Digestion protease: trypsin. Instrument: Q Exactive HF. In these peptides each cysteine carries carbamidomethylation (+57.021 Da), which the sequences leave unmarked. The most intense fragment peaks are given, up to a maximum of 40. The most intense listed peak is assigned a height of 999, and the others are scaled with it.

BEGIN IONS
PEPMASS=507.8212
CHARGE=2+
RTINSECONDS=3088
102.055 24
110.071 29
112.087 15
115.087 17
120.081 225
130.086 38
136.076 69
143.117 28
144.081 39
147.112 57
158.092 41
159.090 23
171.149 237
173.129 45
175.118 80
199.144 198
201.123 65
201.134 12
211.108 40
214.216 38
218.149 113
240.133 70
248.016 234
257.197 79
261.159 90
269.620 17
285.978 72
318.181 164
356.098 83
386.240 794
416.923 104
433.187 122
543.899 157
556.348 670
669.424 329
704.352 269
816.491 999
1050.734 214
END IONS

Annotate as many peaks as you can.
120.081 F immonium
130.086 y(1)-NH3
147.112 y(1)
171.149 a(2)
199.144 b(2)
201.123 y(2)-NH3
218.149 y(2)
240.133 int(PAA)
261.159 int(FL)
318.181 int(FLG)
386.240 y(4)
556.348 y(6)
669.424 y(7)
816.491 y(8)

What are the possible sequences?
VVFLGLPAAK (confident, 99%)

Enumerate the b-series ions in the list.
b2.

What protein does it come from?
Glucosidase II subunit alpha (CHLRE_03g190500v5, A0A2K3DYA8), residues 841 to 850.